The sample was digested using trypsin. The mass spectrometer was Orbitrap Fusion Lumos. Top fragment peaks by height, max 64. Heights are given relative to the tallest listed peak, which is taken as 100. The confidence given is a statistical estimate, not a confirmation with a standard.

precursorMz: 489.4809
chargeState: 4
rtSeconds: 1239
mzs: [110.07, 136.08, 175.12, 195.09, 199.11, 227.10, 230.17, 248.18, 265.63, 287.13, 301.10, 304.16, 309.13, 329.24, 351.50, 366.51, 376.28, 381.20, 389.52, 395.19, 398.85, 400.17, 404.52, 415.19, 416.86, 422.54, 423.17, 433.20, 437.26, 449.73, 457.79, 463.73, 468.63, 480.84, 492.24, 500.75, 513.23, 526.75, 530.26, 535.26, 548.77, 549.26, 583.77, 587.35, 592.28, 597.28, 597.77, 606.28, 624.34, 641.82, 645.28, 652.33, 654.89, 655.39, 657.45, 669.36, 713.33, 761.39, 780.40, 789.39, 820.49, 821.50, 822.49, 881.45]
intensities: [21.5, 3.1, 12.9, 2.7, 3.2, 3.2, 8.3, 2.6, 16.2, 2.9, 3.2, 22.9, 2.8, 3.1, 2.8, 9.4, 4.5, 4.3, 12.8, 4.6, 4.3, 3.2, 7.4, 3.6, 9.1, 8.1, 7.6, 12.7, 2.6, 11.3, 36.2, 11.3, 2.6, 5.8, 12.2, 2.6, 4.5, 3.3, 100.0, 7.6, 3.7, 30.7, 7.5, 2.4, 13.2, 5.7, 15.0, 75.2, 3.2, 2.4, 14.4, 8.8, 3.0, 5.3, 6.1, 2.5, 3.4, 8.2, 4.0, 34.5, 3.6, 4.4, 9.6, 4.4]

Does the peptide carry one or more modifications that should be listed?
Yes, record a TMT 6/10/11-plex tag on the N-terminus and carbamidomethylation on C2.

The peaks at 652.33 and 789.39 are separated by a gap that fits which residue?
The step is 137.06; histidine (H) has residue mass 137.06 and matches it.

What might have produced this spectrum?
[TMT6plex]-VC[Carbamidomethyl]YHHGNNVDPEER
Est. probability: 99%

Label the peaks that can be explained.
110.07 imm. H, 136.08 imm. Y, 175.12 y1, 195.09 internal HG, 199.11 internal PE-CO, 227.10 internal PE, 230.17 whole tag, 265.63 y4 2+, 287.13 y2-NH3, 304.16 y2, 309.13 internal HGN, 329.24 b1, 366.51 b7 3+, 395.19 b4 2+, 404.52 b8 3+, 415.19 y3-H2O, 423.17 internal HGNN, 433.20 y3, 463.73 b5 2+, 492.24 b6 2+, 513.23 y4-NH3, 530.26 y4, 549.26 b7 2+, 597.28 b8-H2O 2+, 597.77 b8-NH3 2+, 606.28 b8 2+, 624.34 a3, 645.28 y5, 652.33 b3, 713.33 b10 2+, 761.39 a4, 789.39 b4

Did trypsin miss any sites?
No missed cleavages.

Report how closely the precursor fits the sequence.
Referenced to the computed m/z of 489.4811, the error is -0.5 ppm.